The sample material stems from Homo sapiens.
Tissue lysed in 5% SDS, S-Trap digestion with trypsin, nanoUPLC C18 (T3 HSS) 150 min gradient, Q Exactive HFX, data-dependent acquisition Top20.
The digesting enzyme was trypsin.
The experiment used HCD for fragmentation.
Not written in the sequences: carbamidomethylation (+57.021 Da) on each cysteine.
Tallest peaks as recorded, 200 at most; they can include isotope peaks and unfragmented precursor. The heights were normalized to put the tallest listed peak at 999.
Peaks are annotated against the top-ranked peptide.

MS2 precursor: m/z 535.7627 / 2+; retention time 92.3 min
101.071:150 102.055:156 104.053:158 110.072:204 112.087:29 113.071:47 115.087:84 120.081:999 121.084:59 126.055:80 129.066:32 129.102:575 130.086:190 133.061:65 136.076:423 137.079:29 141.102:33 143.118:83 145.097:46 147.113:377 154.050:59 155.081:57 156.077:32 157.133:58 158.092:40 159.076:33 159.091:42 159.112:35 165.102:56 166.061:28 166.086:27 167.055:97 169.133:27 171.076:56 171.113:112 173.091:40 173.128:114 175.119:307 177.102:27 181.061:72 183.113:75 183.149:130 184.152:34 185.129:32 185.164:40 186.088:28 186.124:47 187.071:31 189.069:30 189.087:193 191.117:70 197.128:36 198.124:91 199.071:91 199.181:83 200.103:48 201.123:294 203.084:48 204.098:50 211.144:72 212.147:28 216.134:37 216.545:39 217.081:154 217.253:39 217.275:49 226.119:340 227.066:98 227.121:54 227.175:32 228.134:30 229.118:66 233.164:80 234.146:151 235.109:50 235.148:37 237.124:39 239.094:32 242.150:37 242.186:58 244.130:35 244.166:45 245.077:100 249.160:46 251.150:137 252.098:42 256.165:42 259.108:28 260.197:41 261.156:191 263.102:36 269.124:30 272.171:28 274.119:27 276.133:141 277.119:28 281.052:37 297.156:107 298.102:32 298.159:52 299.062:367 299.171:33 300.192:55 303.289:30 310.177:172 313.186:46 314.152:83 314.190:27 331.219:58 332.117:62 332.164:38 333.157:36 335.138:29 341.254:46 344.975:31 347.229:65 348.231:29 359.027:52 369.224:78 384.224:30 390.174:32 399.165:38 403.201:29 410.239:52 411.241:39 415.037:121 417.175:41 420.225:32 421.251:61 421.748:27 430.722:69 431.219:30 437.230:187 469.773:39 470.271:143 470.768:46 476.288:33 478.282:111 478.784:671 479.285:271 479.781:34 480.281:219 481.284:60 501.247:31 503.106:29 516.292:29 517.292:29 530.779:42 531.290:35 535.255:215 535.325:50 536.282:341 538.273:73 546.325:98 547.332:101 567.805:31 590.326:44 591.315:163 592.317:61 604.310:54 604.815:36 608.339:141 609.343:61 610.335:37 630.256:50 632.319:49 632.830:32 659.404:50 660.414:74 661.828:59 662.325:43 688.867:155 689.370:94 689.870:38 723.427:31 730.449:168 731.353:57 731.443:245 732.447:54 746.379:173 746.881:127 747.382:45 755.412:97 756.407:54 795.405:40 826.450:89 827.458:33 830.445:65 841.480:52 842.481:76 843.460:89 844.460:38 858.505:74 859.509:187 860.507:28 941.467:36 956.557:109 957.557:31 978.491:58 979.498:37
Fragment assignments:
y1	147.113
y2	310.177
y4	480.281
y5	608.339
y6	755.412
y7	826.450
y8	941.467
b2	245.077
y1-H2O	129.102
y1-NH3	130.086
y5-NH3	591.315
b2-H2O	227.066
b3-H2O	298.102
b6-H2O	630.256
a1	102.055
a2	217.081
internal QGL	299.171
internal FQG	333.157
immonium Q	101.071
immonium F	120.081
immonium Y	136.076
immonium F isotope	121.084
immonium Y isotope	137.079
y4 isotope	481.284
y5-NH3 isotope	592.317
y5 isotope	609.343
y7 isotope	827.458
Possible peptides:
1. EDAFQGLYK 99%
Elemental formula: C49H71N11O16
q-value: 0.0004
Species: Homo sapiens
Order taken from the database: G6-L7
Looks chimeric with: IPQAIAQLSK, 2+, precursor 534.83. Ions: b2 211.144, y2 234.146, y3 347.229, b4 410.239, y5 546.325, y6 659.404, y7 730.449, y8 858.505